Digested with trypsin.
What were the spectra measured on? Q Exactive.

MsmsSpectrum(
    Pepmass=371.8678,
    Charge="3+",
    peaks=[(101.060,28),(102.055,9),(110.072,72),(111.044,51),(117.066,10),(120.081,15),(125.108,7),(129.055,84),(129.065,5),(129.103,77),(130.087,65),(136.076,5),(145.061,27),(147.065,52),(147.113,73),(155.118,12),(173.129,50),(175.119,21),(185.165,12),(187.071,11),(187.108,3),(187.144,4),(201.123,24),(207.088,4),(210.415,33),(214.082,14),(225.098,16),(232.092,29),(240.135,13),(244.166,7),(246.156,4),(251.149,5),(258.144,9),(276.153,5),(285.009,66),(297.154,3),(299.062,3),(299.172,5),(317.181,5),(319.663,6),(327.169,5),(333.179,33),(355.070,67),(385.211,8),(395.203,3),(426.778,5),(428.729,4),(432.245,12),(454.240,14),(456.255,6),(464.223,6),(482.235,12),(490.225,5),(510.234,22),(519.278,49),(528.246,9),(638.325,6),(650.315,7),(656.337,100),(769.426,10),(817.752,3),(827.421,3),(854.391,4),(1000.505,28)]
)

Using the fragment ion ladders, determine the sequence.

From precursor m/z 371.8678 and charge 3+, the neutral mass comes to 1112.582 Da.

y series, C-terminal end first, starting from the mass of water plus a proton (19.018):
y1 147.113: +128.095 = K
y2 276.153: +129.040 = E
y3 333.179: +57.026 = G
y4 432.245: +99.066 = V
y5 519.278: +87.033 = S
y6 656.337: +137.059 = H
y7 769.426: +113.089 = L/I
y 1000.505: +231.079 = a gap consistent with C + Q
Gap from the last y ion to MH+: 113.08 = L/I

b ions: N-terminus first, starting mass one proton (1.007):
b2 201.123: +200.116 = a gap consistent with L/I + S, or T + V
b3 258.144: +57.021 = G

Joining the ladders at b 201.123 and y 1000.505: 87.03 = S
Joining the ladders at b 258.144 and y 769.426: 87.03 = S

The peptide in the match is LSGSIHSVGEK, at 1112.583 Da by calculation. The mass differences alone cannot distinguish L from I.

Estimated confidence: firm, 99%
Fragment annotation: imm E = 102.06; imm H = 110.07; SG-CO internal = 117.07; y1-H2O = 129.10; y1-NH3 = 130.09; SG internal = 145.06; y1 = 147.11; a2 = 173.13; GE internal = 187.07; SV internal = 187.11; b2 = 201.12; HS-H2O internal = 207.09; SGS-H2O internal = 214.08; HS internal = 225.10; SGS internal = 232.09; b3-H2O = 240.14; IH internal = 251.15; b3 = 258.14; y2 = 276.15; y6-H2O²⁺ = 319.66; b4-H2O = 327.17; y3 = 333.18; y7²⁺ = 385.21; GSIH internal = 395.20; y8²⁺ = 428.73; y4 = 432.25; y5 = 519.28; y6-H2O = 638.33; y6 = 656.34; y7 = 769.43; y10 = 1000.51